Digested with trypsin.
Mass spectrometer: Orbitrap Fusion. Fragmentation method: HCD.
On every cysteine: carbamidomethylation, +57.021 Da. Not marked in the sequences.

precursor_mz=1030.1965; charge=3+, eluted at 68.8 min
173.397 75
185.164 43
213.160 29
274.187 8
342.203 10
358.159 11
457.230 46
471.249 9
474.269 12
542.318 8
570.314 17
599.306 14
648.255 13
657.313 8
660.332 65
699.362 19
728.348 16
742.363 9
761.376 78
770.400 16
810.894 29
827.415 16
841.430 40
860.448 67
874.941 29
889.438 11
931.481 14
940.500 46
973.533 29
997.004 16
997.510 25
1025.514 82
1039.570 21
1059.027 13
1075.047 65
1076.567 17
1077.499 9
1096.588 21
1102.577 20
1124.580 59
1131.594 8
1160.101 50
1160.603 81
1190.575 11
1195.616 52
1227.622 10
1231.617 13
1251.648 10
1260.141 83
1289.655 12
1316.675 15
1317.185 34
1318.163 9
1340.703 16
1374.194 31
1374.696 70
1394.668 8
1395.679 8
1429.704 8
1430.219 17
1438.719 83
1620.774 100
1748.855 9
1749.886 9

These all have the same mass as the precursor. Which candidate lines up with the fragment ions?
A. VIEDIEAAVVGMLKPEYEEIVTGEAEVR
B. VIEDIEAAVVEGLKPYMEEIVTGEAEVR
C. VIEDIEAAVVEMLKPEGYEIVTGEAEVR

Answer A: VIEDIEAAVVGMLKPEYEEIVTGEAEVR. Count the b and y ions that match: 36 for A, 26 for B and 25 for C.

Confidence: 99%
Peaks accounted for:
m/z 185.164: a2
m/z 213.160: b2
m/z 274.187: y2
m/z 342.203: b3
m/z 358.159: int(IED)
m/z 457.230: b4
m/z 471.249: int(IEDI)
m/z 474.269: y4
m/z 542.318: a5
m/z 570.314: b5
m/z 648.255: int(PEYEE)
m/z 660.332: y6
m/z 699.362: b6
m/z 761.376: y7
m/z 770.400: b7
m/z 810.894: y14 2+
m/z 841.430: b8
m/z 860.448: y8
m/z 874.941: y15 2+
m/z 931.481: y16 2+
m/z 940.500: b9
m/z 973.533: y9
m/z 997.004: y17 2+
m/z 997.510: y17 2+ isotope
m/z 1025.514: y18 2+
m/z 1039.570: b10
m/z 1075.047: y19 2+
m/z 1096.588: b11
m/z 1102.577: y10
m/z 1124.580: y20 2+
m/z 1160.101: y21 2+
m/z 1160.603: y21 2+ isotope
m/z 1195.616: y22 2+
m/z 1227.622: b12
m/z 1231.617: y11
m/z 1260.141: y23 2+
m/z 1316.675: y24 2+
m/z 1317.185: y24 2+ isotope
m/z 1340.703: b13
m/z 1374.194: y25 2+
m/z 1374.696: y25 2+ isotope
m/z 1394.668: y12
m/z 1395.679: y12 isotope
m/z 1429.704: y26-H2O 2+
m/z 1438.719: y26 2+
m/z 1620.774: y14
m/z 1748.855: y15